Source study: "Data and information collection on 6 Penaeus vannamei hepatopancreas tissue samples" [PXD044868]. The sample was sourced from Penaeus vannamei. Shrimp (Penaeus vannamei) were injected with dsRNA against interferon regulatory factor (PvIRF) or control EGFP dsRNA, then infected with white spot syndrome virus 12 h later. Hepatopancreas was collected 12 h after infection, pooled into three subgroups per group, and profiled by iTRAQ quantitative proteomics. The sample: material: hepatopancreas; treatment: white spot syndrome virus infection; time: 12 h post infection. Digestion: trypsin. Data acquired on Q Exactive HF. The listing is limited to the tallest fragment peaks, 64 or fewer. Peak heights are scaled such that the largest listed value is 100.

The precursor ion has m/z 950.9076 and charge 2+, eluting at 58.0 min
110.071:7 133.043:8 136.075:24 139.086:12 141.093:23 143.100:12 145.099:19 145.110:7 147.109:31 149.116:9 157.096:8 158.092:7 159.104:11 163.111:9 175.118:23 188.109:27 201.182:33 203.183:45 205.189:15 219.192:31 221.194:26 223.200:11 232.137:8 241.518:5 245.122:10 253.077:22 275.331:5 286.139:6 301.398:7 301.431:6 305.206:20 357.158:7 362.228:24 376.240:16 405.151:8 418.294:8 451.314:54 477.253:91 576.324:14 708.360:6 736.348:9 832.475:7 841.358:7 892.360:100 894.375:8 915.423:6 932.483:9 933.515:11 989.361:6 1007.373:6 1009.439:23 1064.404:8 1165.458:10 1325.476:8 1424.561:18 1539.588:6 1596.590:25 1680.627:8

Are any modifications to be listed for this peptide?
Yes. To be listed: an iTRAQ 8-plex tag on the N-terminus, carbamidomethylation on C4, deamidation on N7 and carbamidomethylation on C12.

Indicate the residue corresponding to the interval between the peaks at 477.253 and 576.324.
Gap of 99.071 observed, consistent with residue mass 99.068 for valine (V).

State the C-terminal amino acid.
R (arginine).

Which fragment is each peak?
  133.043 imm. C(cam)
  136.075 imm. Y
  158.092 y1-NH3
  175.118 y1
  245.122 y2-NH3
  362.228 b1
  405.151 y3-NH3
  477.253 b2
  576.324 b3
  708.360 a4
  736.348 b4
  892.360 y7
  989.361 y8-H2O
  1007.373 y8
  1009.439 b7
  1064.404 y9
  1165.458 y10
  1325.476 y11
  1424.561 y12
  1539.588 y13

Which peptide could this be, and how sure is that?
1) [+304.2054]-GDVC[+57.0215]TGN[+0.9840]SYYGC[+57.0215]SR (99%)

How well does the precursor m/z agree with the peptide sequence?
The deviation from the calculated m/z of 950.9090 is -1.5 ppm.

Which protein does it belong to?
Beta-1,3-glucan binding protein (C7M84_006199, A0A423TFV7), residues 136 to 149; number of other genes with the same peptide: 2.

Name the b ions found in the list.
b1, b2, b3, b4 and b7.

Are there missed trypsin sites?
None were missed.